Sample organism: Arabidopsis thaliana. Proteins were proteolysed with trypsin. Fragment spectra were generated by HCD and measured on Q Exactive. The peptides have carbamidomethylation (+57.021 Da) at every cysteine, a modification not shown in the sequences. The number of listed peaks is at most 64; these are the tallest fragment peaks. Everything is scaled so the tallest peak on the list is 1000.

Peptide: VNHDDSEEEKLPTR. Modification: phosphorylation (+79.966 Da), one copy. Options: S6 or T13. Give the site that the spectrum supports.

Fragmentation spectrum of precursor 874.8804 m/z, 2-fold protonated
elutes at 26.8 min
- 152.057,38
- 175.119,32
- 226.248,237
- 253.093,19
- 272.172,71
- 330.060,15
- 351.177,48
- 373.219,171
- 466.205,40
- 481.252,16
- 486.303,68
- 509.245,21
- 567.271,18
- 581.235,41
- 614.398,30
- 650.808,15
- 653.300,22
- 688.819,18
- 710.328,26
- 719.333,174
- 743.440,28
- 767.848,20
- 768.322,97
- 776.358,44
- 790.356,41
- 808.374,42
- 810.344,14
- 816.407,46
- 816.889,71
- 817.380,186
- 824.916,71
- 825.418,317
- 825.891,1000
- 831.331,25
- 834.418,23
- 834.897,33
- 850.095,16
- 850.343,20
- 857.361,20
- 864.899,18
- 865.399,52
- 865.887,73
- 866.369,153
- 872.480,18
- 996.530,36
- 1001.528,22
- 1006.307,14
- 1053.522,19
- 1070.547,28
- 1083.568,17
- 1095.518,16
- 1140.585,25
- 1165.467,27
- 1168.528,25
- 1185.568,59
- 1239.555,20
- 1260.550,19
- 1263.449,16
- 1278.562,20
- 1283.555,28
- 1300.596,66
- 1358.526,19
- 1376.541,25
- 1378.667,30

Compatible with y3 at 373.219, y4 at 486.303 and y5 at 614.398: S6. Not compatible: T13. It is on S6, making the peptide VNHDDS[+79.9663]EEEKLPTR.

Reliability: 99%
Assigned peaks: {"175.119": "y1", "253.093": "internal HD", "351.177": "b3", "373.219": "y3", "466.205": "b4", "486.303": "y4", "581.235": "b5", "614.398": "y5", "650.808": "y11-H3PO4++", "719.333": "y12-H3PO4++", "743.440": "y6", "768.322": "y12++", "776.358": "y13-H3PO4++", "825.891": "parent-H3PO4++", "866.369": "parent-NH3++", "872.480": "y7", "1001.528": "y8", "1006.307": "b8", "1070.547": "y9-H3PO4", "1165.467": "b10-H3PO4", "1168.528": "y9", "1185.568": "y10-H3PO4", "1263.449": "b10", "1278.562": "b11-H3PO4", "1283.555": "y10", "1300.596": "y11-H3PO4", "1358.526": "b11-H2O", "1376.541": "b11"}